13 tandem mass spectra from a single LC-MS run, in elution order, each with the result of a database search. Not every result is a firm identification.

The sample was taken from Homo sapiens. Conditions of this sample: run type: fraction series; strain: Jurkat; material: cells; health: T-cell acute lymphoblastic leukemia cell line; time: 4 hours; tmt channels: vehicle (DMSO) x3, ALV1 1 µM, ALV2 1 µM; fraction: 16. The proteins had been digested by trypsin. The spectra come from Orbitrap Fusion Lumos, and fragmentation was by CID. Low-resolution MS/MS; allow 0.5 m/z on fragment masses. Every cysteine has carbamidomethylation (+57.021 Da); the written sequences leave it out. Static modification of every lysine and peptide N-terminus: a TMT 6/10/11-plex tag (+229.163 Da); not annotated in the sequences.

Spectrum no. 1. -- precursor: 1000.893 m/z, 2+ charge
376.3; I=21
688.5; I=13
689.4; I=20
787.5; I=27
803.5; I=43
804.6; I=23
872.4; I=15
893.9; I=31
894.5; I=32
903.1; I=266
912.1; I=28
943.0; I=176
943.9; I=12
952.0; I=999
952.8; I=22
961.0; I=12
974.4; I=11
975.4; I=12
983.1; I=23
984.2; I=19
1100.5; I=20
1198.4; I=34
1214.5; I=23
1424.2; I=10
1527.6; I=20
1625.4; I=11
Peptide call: unknown

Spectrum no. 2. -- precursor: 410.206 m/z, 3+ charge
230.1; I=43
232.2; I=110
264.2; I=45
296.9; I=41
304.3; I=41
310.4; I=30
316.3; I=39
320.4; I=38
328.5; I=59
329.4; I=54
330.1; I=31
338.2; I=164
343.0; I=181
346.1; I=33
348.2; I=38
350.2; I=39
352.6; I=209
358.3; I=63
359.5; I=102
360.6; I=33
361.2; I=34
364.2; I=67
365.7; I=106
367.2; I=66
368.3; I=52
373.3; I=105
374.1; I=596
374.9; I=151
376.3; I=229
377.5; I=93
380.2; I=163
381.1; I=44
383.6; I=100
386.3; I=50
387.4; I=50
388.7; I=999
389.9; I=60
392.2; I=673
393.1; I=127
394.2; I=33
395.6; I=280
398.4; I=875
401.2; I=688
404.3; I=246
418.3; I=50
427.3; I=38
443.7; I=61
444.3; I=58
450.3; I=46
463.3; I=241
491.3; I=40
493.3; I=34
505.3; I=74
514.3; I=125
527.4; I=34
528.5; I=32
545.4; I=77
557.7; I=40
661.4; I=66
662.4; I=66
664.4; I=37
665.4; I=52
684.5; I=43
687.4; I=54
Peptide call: no confident match

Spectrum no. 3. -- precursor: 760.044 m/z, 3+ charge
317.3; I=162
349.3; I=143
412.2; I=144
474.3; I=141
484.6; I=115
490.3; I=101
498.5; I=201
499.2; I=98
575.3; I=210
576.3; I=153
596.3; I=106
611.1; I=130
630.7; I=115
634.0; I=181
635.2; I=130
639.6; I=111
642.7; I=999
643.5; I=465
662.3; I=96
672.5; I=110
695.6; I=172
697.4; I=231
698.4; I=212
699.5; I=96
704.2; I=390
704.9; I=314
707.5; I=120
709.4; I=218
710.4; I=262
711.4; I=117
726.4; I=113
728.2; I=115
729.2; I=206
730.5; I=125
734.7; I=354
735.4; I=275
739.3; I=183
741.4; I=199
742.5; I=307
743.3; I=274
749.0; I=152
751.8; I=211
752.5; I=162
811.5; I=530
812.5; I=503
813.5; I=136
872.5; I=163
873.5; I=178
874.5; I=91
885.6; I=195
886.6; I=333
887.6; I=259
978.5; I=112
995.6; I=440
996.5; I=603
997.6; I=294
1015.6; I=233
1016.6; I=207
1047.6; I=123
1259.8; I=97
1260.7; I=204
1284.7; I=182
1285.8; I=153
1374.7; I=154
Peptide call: SPPGENPSPQGELPSPESSR
Assignment confidence: probable, 90%
Close rivals: none close
Fragment matches:
317.3; I=162 (b1)
349.3; I=143 (y3)
412.2; I=144 (?)
474.3; I=141 (?)
484.6; I=115 (?)
490.3; I=101 (?)
498.5; I=201 (?)
499.2; I=98 (?)
575.3; I=210 (y5)
576.3; I=153 (?)
596.3; I=106 (?)
611.1; I=130 (b10^2+)
630.7; I=115 (?)
634.0; I=181 (?)
635.2; I=130 (?)
639.6; I=111 (b11^2+)
642.7; I=999 (y12^2+)
643.5; I=465 (?)
662.3; I=96 (y6)
672.5; I=110 (?)
695.6; I=172 (?)
697.4; I=231 (b5)
698.4; I=212 (?)
699.5; I=96 (?)
704.2; I=390 (b12^2+)
704.9; I=314 (?)
707.5; I=120 (?)
709.4; I=218 (?)
710.4; I=262 (?)
711.4; I=117 (?)
726.4; I=113 (?)
728.2; I=115 (?)
729.2; I=206 (?)
730.5; I=125 (?)
734.7; I=354 (y14^2+)
735.4; I=275 (?)
739.3; I=183 (?)
741.4; I=199 (y7-H2O)
742.5; I=307 (?)
743.3; I=274 (?)
749.0; I=152 (?)
751.8; I=211 (?)
752.5; I=162 (?)
811.5; I=530 (b6)
812.5; I=503 (?)
813.5; I=136 (?)
872.5; I=163 (y8)
873.5; I=178 (?)
874.5; I=91 (?)
885.6; I=195 (?)
886.6; I=333 (?)
887.6; I=259 (?)
978.5; I=112 (b8-NH3)
995.6; I=440 (b8)
996.5; I=603 (?)
997.6; I=294 (?)
1015.6; I=233 (?)
1016.6; I=207 (?)
1047.6; I=123 (?)
1259.8; I=97 (?)
1260.7; I=204 (?)
1284.7; I=182 (?)
1285.8; I=153 (?)
1374.7; I=154 (?)

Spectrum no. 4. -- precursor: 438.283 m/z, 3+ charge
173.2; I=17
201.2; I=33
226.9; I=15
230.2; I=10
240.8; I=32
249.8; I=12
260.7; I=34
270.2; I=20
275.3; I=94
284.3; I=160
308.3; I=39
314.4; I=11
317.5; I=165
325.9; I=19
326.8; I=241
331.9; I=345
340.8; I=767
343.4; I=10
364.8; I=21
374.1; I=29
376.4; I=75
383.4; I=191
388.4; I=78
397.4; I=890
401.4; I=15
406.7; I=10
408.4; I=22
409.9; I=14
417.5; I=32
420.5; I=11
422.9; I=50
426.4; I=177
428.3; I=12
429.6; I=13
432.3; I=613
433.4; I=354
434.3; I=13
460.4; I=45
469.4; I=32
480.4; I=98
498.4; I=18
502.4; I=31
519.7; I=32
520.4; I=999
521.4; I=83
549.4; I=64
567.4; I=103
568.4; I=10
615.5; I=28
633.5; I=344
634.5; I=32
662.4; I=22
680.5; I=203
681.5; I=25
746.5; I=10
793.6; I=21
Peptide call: no peptide assigned

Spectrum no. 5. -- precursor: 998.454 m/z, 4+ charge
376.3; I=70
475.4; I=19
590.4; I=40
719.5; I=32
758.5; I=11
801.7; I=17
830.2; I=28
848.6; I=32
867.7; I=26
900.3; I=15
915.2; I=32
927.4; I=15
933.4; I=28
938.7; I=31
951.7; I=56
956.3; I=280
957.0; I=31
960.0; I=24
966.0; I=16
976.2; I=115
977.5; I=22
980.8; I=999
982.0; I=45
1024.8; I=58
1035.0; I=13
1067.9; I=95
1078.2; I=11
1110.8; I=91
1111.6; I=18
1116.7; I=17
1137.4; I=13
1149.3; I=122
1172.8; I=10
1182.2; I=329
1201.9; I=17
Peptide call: no confident match

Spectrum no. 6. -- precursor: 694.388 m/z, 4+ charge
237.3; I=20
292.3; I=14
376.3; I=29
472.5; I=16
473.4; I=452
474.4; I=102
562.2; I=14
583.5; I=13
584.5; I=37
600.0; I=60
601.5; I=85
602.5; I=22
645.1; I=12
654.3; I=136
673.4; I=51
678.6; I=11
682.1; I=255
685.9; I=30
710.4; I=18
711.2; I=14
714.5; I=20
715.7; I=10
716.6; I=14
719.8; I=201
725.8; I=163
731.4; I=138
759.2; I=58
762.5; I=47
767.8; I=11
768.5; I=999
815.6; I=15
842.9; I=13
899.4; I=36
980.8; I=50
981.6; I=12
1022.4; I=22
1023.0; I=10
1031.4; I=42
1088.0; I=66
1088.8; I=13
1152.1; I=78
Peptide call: unknown

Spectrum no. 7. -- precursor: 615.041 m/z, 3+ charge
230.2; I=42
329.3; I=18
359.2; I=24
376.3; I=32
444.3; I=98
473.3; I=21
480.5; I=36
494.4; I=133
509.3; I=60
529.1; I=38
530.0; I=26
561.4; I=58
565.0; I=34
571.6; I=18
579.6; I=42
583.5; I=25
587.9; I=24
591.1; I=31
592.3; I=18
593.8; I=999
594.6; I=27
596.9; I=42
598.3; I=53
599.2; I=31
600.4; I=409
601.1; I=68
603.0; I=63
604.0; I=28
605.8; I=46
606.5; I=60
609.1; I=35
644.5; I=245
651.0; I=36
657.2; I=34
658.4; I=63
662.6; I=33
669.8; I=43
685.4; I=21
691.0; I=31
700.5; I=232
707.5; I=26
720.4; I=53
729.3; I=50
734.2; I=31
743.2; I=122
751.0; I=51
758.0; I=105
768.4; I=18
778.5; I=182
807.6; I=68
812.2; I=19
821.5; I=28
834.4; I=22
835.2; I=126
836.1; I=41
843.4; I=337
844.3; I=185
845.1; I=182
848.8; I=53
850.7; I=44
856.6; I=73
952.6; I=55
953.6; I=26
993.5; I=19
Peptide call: no confident match

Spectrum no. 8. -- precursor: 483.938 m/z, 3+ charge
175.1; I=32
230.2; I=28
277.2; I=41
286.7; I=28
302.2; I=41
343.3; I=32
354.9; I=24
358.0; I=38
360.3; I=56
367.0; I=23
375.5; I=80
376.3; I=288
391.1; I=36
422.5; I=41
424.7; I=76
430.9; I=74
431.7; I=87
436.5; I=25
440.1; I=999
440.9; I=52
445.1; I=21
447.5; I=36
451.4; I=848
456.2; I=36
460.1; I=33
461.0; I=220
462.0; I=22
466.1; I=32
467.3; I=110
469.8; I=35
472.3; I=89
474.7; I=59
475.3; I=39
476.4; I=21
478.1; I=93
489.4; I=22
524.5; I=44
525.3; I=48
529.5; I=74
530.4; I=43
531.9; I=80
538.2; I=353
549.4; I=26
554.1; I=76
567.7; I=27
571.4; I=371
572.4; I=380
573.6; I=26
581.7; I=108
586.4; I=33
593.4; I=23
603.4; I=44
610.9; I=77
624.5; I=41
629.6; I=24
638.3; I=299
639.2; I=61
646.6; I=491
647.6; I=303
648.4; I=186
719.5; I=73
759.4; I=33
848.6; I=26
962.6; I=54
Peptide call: NVQFQTQSLR
Assignment confidence: possible, 40%
Close rivals: other, possible, 60%
Fragment matches:
175.1; I=32 (y1)
230.2; I=28 (?)
277.2; I=41 (?)
286.7; I=28 (?)
302.2; I=41 (?)
343.3; I=32 (?)
354.9; I=24 (?)
358.0; I=38 (?)
360.3; I=56 (?)
367.0; I=23 (?)
375.5; I=80 (?)
376.3; I=288 (?)
391.1; I=36 (?)
422.5; I=41 (?)
424.7; I=76 (?)
430.9; I=74 (?)
431.7; I=87 (y7-NH3^2+ or y7-H2O^2+)
436.5; I=25 (?)
440.1; I=999 (y7^2+)
440.9; I=52 (?)
445.1; I=21 (?)
447.5; I=36 (?)
451.4; I=848 (?)
456.2; I=36 (?)
460.1; I=33 (?)
461.0; I=220 (?)
462.0; I=22 (?)
466.1; I=32 (?)
467.3; I=110 (?)
469.8; I=35 (?)
472.3; I=89 (?)
474.7; I=59 (?)
475.3; I=39 (?)
476.4; I=21 (?)
478.1; I=93 (prec-H2O^3+)
489.4; I=22 (?)
524.5; I=44 (?)
525.3; I=48 (?)
529.5; I=74 (?)
530.4; I=43 (?)
531.9; I=80 (?)
538.2; I=353 (b7^2+)
549.4; I=26 (?)
554.1; I=76 (?)
567.7; I=27 (?)
571.4; I=371 (b3)
572.4; I=380 (?)
573.6; I=26 (?)
581.7; I=108 (b8^2+)
586.4; I=33 (?)
593.4; I=23 (?)
603.4; I=44 (?)
610.9; I=77 (?)
624.5; I=41 (?)
629.6; I=24 (?)
638.3; I=299 (b9^2+)
639.2; I=61 (?)
646.6; I=491 (?)
647.6; I=303 (?)
648.4; I=186 (?)
719.5; I=73 (?)
759.4; I=33 (?)
848.6; I=26 (?)
962.6; I=54 (?)

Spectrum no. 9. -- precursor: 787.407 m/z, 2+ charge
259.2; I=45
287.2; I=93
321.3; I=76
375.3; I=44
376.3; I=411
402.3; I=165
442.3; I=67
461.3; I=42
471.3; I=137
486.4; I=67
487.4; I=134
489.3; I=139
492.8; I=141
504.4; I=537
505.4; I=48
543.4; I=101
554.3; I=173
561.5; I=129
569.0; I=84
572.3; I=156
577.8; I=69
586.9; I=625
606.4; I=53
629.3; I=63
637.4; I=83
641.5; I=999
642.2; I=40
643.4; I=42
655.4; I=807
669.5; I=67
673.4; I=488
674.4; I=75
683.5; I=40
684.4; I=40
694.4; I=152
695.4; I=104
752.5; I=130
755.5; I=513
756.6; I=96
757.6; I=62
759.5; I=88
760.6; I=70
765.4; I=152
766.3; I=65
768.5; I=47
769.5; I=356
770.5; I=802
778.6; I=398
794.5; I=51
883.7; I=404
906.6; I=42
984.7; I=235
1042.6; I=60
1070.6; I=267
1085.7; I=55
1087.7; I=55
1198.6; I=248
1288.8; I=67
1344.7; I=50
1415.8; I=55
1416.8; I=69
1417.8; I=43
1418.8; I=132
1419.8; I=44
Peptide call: no reliable match

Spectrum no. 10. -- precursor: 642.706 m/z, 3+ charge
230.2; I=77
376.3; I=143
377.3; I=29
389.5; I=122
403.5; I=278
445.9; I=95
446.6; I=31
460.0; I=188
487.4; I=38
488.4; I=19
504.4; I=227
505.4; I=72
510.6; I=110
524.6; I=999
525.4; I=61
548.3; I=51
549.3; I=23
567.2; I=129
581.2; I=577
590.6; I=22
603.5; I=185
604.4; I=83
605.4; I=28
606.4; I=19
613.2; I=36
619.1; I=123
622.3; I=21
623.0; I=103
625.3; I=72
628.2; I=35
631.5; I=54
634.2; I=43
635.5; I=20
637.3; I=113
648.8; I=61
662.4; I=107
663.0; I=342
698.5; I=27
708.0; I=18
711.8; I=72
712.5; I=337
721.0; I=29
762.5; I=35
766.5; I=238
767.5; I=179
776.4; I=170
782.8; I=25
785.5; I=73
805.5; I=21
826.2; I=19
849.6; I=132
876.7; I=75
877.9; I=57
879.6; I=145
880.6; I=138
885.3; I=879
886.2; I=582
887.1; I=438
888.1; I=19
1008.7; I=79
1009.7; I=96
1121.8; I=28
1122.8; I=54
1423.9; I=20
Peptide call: none found

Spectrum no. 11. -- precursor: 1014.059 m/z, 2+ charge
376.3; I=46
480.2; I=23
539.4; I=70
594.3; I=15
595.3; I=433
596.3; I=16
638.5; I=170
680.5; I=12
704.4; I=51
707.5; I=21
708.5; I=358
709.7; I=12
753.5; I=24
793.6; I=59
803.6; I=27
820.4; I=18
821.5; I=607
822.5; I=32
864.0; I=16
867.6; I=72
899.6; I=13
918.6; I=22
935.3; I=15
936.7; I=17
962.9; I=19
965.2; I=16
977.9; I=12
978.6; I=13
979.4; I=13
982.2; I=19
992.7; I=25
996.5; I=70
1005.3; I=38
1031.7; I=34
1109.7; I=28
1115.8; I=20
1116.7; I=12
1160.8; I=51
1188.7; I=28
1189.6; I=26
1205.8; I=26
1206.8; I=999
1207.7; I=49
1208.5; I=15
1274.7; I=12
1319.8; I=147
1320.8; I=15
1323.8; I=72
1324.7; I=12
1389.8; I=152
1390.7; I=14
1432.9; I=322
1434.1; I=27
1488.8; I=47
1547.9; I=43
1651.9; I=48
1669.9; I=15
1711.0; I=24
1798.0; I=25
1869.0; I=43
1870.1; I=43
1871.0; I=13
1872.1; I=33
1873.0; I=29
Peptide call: unassigned

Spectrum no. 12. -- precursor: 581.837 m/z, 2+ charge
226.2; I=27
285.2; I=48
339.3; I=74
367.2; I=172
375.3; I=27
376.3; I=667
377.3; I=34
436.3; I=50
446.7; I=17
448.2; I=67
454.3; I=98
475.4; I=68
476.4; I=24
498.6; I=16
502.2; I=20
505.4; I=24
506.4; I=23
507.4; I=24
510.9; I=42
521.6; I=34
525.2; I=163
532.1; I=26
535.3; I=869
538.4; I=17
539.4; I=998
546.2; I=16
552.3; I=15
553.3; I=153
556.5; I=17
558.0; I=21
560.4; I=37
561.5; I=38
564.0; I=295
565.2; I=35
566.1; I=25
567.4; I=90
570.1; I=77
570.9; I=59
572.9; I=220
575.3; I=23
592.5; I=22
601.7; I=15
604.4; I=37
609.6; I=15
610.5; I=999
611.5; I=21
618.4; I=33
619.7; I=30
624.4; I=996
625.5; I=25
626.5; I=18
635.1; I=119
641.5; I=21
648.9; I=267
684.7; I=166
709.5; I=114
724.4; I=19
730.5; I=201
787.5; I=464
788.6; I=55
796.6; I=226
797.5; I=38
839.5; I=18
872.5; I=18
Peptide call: none found

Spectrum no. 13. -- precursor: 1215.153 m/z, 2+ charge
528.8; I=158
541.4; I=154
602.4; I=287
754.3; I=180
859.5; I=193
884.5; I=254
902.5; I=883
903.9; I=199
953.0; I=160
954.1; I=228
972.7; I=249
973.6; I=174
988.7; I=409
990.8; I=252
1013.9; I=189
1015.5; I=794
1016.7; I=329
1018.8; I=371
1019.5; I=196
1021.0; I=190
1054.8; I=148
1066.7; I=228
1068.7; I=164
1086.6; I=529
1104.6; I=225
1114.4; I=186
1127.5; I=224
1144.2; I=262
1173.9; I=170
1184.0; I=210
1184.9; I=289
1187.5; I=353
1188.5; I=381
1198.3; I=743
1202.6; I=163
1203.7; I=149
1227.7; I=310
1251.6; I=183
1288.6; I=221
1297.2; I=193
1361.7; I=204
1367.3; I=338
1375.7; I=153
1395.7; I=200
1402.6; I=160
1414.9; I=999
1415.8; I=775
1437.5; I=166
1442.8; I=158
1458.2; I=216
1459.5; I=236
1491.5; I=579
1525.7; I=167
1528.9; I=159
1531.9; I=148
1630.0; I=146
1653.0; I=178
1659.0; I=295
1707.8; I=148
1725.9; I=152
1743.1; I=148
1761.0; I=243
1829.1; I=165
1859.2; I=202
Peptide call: LPVMTMIPDVDCLLWAIGR
Assignment confidence: possible, 55%
Close rivals: other, possible, 45%
Fragment matches:
528.8; I=158 (?)
541.4; I=154 (?)
602.4; I=287 (y5)
754.3; I=180 (?)
859.5; I=193 (?)
884.5; I=254 (b6-H2O)
902.5; I=883 (b6)
903.9; I=199 (?)
953.0; I=160 (?)
954.1; I=228 (?)
972.7; I=249 (?)
973.6; I=174 (?)
988.7; I=409 (y8)
990.8; I=252 (?)
1013.9; I=189 (?)
1015.5; I=794 (b7)
1016.7; I=329 (b7 isotope)
1018.8; I=371 (?)
1019.5; I=196 (?)
1021.0; I=190 (?)
1054.8; I=148 (?)
1066.7; I=228 (?)
1068.7; I=164 (?)
1086.6; I=529 (?)
1104.6; I=225 (?)
1114.4; I=186 (?)
1127.5; I=224 (?)
1144.2; I=262 (?)
1173.9; I=170 (?)
1184.0; I=210 (?)
1184.9; I=289 (?)
1187.5; I=353 (?)
1188.5; I=381 (?)
1198.3; I=743 (?)
1202.6; I=163 (y10)
1203.7; I=149 (y10 isotope)
1227.7; I=310 (b9)
1251.6; I=183 (?)
1288.6; I=221 (?)
1297.2; I=193 (?)
1361.7; I=204 (?)
1367.3; I=338 (?)
1375.7; I=153 (?)
1395.7; I=200 (?)
1402.6; I=160 (?)
1414.9; I=999 (y12)
1415.8; I=775 (y12 isotope)
1437.5; I=166 (?)
1442.8; I=158 (?)
1458.2; I=216 (?)
1459.5; I=236 (?)
1491.5; I=579 (?)
1525.7; I=167 (?)
1528.9; I=159 (?)
1531.9; I=148 (?)
1630.0; I=146 (?)
1653.0; I=178 (?)
1659.0; I=295 (y14)
1707.8; I=148 (?)
1725.9; I=152 (?)
1743.1; I=148 (?)
1761.0; I=243 (?)
1829.1; I=165 (?)
1859.2; I=202 (?)